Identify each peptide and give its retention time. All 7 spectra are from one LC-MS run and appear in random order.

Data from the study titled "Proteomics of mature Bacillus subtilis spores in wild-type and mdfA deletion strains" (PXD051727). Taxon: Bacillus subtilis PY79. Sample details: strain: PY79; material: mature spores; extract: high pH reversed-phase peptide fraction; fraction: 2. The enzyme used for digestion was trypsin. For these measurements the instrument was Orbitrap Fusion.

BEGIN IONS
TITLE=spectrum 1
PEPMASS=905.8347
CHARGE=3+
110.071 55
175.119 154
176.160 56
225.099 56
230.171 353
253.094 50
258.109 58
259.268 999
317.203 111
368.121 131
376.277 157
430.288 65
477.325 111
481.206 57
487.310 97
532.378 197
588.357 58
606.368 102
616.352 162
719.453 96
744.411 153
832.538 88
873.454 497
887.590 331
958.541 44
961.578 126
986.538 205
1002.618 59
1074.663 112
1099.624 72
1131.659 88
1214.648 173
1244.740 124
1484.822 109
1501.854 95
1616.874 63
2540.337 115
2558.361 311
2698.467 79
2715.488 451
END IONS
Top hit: [TMT6plex]-SLGEQELLDQEIEDLIEK[TMT6plex]R
Conf.: 0.99
Marked peaks:
873.454  b6
2715.488  parent
230.171  whole tag
887.590  y5
986.538  b7
532.378  y2
1214.648  b9
616.352  b4
175.119  y1
744.411  b5
1244.740  y8
317.203  b1
1484.822  y10-NH3
487.310  b3
1501.854  y10
1131.659  y7
1099.624  b8
430.288  b2
1616.874  y11
1002.618  y6
588.357  a4
258.109  int EQ
958.541  a7
tR = 104.0 min

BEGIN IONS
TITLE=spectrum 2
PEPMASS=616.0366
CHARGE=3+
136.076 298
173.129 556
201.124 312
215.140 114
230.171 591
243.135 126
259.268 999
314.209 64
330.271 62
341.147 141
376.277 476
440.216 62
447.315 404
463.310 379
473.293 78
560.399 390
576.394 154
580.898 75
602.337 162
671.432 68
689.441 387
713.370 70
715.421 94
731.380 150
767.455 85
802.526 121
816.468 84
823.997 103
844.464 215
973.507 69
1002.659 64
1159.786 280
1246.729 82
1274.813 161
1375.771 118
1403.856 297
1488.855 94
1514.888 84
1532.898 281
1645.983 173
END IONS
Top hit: SLLEEDK[TMT6plex]IELAK[TMT6plex]
Conf.: 0.99
Marked peaks:
230.171  whole tag
173.129  a2
376.277  y1
447.315  y2
560.399  y3
689.441  y4
201.124  b2
1403.856  y8
1532.898  y9
1159.786  y6
1645.983  y10
602.337  int EDK[TMT6plex]
1274.813  y7
731.380  int EEDK[TMT6plex]
243.135  int LE
802.526  y5
215.140  int LE-CO
715.421  int EDK[TMT6plex]I
1514.888  y9-H2O
473.293  int DK[TMT6plex]
671.432  y4-H2O
314.209  b3
tR = 64.7 min

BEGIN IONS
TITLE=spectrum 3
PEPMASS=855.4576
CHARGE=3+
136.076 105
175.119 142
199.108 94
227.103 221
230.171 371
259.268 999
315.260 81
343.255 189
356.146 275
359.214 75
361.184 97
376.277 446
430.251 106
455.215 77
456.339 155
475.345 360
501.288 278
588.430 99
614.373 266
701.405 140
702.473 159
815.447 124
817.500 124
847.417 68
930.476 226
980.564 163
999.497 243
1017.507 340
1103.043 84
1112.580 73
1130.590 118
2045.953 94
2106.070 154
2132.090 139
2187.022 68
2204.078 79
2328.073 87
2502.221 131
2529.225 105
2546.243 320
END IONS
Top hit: [TMT6plex]-EAALSNN[Deamidated]SIPEEVYDNLVK[TMT6plex]
Conf.: 0.98
Marked peaks:
376.277  y1
230.171  whole tag
475.345  y2
1017.507  b8
501.288  b3
356.146  int PEE
614.373  b4
999.497  b8-H2O
930.476  b7
227.103  int PE
980.564  y6
702.473  y4
701.405  b5
817.500  y5
815.447  b6
1130.590  b9
430.251  b2
136.076  Imm-Y
588.430  y3
199.108  int PE-CO
455.215  int PEEV
359.214  b1
1112.580  b9-H2O
tR = 93.4 min

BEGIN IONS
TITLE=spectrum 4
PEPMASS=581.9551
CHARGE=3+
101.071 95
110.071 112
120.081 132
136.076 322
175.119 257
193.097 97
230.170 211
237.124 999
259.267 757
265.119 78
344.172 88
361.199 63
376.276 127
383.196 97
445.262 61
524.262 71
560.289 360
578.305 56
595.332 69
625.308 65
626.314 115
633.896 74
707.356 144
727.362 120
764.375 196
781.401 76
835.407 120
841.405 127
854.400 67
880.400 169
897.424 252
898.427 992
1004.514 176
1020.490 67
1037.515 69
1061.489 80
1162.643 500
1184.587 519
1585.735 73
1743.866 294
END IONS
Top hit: [TMT6plex]-TNN[Deamidated]FGQAGETYRR
Conf.: 0.98
Marked peaks:
1184.587  y10
560.289  b3
136.076  Imm-Y
1743.866  parent
175.119  y1
230.170  whole tag
764.375  b5
707.356  b4
120.081  Imm-F
835.407  y7-NH3
101.071  Imm-Q
781.401  y6
595.332  y4
1037.515  y9
1020.490  b8
445.262  b2
578.305  y4-NH3
tR = 31.5 min

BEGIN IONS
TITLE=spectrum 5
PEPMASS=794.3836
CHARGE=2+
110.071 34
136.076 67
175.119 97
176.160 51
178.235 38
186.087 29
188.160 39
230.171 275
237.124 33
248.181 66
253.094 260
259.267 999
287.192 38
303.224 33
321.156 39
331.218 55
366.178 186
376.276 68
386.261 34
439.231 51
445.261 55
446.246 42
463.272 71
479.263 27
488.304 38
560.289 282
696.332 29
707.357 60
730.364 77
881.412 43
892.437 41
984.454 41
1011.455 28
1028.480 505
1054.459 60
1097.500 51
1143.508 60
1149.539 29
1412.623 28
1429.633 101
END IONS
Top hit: [TMT6plex]-TNN[Deamidated]FGQAGETYR
Conf.: 0.99
Marked peaks:
1028.480  y9
560.289  b3
230.171  whole tag
175.119  y1
136.076  Imm-Y
707.357  b4
1143.508  y10
445.261  b2
331.218  b1
439.231  y3
881.412  y8
892.437  b6
321.156  y2-NH3
303.224  a1
696.332  y6
1149.539  b9
1011.455  y9-NH3
tR = 36.8 min

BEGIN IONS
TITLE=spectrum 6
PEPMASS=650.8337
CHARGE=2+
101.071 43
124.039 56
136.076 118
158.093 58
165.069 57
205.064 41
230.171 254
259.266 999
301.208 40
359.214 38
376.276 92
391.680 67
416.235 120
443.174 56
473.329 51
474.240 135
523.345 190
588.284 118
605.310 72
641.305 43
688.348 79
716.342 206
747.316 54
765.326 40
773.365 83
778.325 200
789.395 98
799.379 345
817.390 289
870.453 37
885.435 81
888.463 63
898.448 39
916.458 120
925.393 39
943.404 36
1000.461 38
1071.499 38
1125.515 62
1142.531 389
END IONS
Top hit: [TMT6plex]-AN[Deamidated]C[Carbamidomethyl]SDFK[TMT6plex]
Conf.: 0.95
Marked peaks:
230.171  whole tag
778.325  b5
523.345  y2
416.235  b2
376.276  y1
885.435  y5
301.208  b1
925.393  b6
1000.461  y6
tR = 33.5 min

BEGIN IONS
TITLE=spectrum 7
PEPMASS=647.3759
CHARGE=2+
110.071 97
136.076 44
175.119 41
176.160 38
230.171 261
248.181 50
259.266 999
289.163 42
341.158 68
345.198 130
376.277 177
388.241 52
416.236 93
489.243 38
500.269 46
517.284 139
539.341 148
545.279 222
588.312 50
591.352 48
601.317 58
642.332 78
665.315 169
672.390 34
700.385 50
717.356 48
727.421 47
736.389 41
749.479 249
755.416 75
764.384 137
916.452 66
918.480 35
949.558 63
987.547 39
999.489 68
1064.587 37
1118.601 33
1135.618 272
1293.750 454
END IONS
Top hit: [TMT6plex]-N[Deamidated]AEPIYK[TMT6plex]
Conf.: 0.99
Marked peaks:
1293.750  parent
230.171  whole tag
749.479  y4
545.279  b3
376.277  y1
539.341  y2
517.284  a3
345.198  b1
416.236  b2
642.332  b4
755.416  b5
949.558  y6
388.241  a2
727.421  a5
136.076  Imm-Y
918.480  b6
tR = 40.0 min